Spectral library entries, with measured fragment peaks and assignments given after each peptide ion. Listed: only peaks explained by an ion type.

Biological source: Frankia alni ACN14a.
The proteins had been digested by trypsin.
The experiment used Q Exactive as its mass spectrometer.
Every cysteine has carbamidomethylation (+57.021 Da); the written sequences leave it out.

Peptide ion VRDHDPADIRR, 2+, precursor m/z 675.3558
- mz=175.119; abundance=60; ann=y1
- mz=256.177; abundance=5; ann=b2
- mz=371.205; abundance=14; ann=b3
- mz=444.303; abundance=23; ann=y3
- mz=623.290; abundance=100; ann=b5
- mz=666.348; abundance=58; ann=precursor-H2O^2
- mz=709.411; abundance=19; ann=y6-H2O
- mz=710.401; abundance=8; ann=y6-NH3
- mz=727.420; abundance=44; ann=y6
- mz=906.402; abundance=23; ann=b8
Est. probability: 99%